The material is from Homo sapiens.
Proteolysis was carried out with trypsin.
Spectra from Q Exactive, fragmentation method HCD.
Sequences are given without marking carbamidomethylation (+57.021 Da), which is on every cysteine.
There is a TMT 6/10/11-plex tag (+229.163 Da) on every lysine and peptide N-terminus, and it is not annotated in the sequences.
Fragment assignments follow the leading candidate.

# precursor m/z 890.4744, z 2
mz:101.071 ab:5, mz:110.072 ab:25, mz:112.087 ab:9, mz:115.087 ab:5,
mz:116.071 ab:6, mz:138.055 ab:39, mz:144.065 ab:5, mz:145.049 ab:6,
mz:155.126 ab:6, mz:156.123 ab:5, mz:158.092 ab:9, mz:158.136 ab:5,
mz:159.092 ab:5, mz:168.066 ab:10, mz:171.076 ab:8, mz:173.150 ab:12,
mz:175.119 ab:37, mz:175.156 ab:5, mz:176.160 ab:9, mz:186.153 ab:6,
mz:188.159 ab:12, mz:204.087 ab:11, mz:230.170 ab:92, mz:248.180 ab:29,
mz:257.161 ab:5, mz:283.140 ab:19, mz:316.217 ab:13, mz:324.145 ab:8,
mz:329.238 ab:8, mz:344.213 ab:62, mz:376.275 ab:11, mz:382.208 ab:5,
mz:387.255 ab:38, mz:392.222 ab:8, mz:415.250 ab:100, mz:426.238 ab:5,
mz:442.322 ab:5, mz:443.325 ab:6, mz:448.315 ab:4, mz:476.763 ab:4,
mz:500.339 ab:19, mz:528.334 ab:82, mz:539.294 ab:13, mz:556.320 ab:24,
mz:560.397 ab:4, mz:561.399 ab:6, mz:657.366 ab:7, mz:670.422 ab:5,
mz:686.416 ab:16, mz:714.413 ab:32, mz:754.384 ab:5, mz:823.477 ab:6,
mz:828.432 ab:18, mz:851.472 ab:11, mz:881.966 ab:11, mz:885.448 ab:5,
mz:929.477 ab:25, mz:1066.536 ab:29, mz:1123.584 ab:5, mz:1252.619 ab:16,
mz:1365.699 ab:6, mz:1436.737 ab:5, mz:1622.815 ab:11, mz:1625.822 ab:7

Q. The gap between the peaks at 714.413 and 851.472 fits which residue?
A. The two peaks differ by 137.059; this matches histidine (H), residue mass 137.059.

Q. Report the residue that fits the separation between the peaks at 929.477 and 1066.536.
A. Gap 137.059: histidine (H), residue mass 137.059.

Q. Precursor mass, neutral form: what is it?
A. Mass (neutral) 1778.934 Da, computed as (m/z − 1.00728) × 2.

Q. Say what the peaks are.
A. {"175.119": "y1+ +R", "556.320": "y5+", "657.366": "y6+ +T", "828.432": "y8+ +GN", "929.477": "y9+ +T", "1066.536": "y10+ +H", "1252.619": "y11+ +W", "1365.699": "y12+ +L", "1436.737": "y13+ +A", "344.213": "b1+ +N", "415.250": "b2+ +A", "528.334": "b3+ +L", "714.413": "b4+ +W", "851.472": "b5+ +H", "1123.584": "b8+ +TGN", "158.092": "y1-NH3+", "257.161": "y2-NH3+", "539.294": "y5-NH3+", "754.384": "y7-NH3+", "316.217": "a1+", "387.255": "a2+", "500.339": "a3+", "686.416": "a4+", "823.477": "a5+", "881.966": "prec-NH3++", "283.140": "int PGQ", "324.145": "int WH", "382.208": "int PGQV", "101.071": "immonium Q", "110.072": "immonium H", "112.087": "immonium R-NH3", "159.092": "immonium W", "230.170": "whole tag"}

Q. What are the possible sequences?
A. NALWHTGNTPGQVR - 99%

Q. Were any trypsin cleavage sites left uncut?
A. Missed sites: 0.

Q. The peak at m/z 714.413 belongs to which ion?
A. Ion: b4+. m/z: 714.413. Corresponds to the first 4 residues (NALW), charge 1+.

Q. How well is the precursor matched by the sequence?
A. That is an error of -2.1 ppm, since the calculated m/z is 890.4762.